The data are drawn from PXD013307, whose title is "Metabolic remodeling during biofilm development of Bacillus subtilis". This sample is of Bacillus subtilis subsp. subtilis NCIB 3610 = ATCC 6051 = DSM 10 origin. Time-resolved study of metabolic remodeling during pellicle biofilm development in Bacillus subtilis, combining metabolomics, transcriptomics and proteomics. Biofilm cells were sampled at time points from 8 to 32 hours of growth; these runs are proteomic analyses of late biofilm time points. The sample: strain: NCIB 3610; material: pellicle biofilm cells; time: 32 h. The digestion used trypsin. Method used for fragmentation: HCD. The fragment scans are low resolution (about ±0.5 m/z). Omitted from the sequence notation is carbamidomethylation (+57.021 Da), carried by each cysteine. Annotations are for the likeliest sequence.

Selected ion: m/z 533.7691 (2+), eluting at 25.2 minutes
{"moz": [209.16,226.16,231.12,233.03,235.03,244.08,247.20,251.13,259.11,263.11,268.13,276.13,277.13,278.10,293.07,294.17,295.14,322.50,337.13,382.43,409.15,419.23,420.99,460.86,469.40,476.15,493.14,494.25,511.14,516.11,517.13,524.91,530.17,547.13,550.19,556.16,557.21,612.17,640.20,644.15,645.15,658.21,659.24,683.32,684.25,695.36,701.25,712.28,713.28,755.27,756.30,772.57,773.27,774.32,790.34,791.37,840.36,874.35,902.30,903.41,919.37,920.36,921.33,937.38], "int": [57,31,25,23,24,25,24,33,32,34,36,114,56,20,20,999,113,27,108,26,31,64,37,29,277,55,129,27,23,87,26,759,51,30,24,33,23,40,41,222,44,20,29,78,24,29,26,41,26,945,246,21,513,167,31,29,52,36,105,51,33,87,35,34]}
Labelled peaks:
ion	m/z
y(2)-H2O	276.13
y(2)	294.17
b(3)-H2O	337.13
y(3)	409.15
y(7) 2+	469.40
b(4)-H2O	493.14
b(4)	511.14
prec-H2O 2+	524.91
y(4)	556.16
b(5)-H2O	640.20
b(5)	658.21
y(5)-NH3	695.36
y(5)	712.28
b(6)-H2O	755.27
b(6)	773.27
b(6) isotope	774.32
y(6)	840.36
b(7)-H2O	902.30
y(7)-H2O	919.37
b(7)	920.36
b(7) isotope	921.33
y(7)	937.38
Assignment: EPQRFDFK
Chance of being right: 0.99
PTMs: none; Molecular formula: C49H71N13O14; Theoretical neutral mass: 1065.5243 Da; Mass error: -0.7 ppm; Bond coverage: 7 of 7; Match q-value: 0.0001; Protein: Menaquinol:cytochrome c reductase iron-sulfur subunit (qcrA, P46911); Position in protein: 61-68; Species: Bacillus subtilis; Neutral mass: 1065.524 Da; Order taken from the database: none